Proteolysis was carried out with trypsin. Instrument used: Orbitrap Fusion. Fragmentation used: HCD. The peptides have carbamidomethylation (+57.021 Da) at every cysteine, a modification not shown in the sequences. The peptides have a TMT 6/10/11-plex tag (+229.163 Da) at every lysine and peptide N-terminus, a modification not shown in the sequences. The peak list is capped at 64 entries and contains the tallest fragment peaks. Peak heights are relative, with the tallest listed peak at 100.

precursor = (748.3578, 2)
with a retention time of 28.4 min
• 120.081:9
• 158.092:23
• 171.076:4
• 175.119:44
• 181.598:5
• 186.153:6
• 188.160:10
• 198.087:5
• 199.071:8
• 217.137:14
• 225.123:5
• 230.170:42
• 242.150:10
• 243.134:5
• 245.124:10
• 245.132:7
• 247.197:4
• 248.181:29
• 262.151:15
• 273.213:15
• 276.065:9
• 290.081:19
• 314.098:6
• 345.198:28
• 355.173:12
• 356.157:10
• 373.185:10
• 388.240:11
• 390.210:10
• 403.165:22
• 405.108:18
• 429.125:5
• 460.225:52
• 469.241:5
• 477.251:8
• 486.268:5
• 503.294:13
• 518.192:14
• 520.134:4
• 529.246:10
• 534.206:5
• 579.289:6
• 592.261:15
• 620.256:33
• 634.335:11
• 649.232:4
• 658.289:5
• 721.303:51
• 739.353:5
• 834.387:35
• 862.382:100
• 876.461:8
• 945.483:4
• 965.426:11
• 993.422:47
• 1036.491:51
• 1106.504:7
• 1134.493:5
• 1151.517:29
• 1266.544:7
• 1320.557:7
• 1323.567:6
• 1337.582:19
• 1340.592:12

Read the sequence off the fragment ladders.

The precursor is at m/z 748.3578, its charge is 2+, and its neutral mass is 1494.701 Da.

The y-ion series, read from the C-terminus, with a start of 19.018 (water plus a proton):
y1 175.119: +156.101 = R
y2 262.151: +87.032 = S
y3 390.210: +128.059 = Q
y4 503.294: +113.084 = L/I
y5 634.335: +131.041 = M
y7 876.461: +242.126 = a gap consistent with E + L/I
y8 1036.491: +160.030 = C(+57.02)
y9 1151.517: +115.026 = D
Between the last y ion and the whole peptide (MH+): 344.19 = D with the terminal +229.16

Take a proton (1.007) as the start and read the b series from the N-terminus:
b1 345.198: +344.191 = D with the terminal +229.16
b2 460.225: +115.027 = D
b3 620.256: +160.031 = C(+57.02)
b5 862.382: +242.126 = a gap consistent with E + L/I
b6 993.422: +131.040 = M
b7 1106.504: +113.082 = L/I
Remaining mass between the last b ion and MH+ - H2O: 371.19 = an unread stretch

What the steps support is DDC[242.126]MLQSR; they leave the rest open. Leu and Ile weigh the same, so both are written L.

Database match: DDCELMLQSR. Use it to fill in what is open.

The gap of 242.126 is EL, calculated 242.127.
Whole peptide: calculated 1494.701 Da, measured 1494.701.

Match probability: 0.99
Fragment matches:
y1 175.12
y2 262.15
y3 390.21
y4 503.29
y5 634.34
y7 876.46
y8 1036.49
y9 1151.52
b1 345.20
b2 460.23
b3 620.26
b5 862.38
b6 993.42
b7 1106.50
y1-NH3 158.09
y2-NH3 245.12
y3-NH3 373.19
y4-NH3 486.27
y9-NH3 1134.49
a3 592.26
a5 834.39
a6 965.43
p-H2O++ 739.35
int. LM-CO 217.14
int. EL-H2O 225.12
int. LQ 242.15
int. EL 243.13
int. LM 245.13
int. DC 276.07
int. CE 290.08
int. CEL 403.17
int. DCE 405.11
int. DCEL 518.19
int. CELM 534.21
tag ion 230.17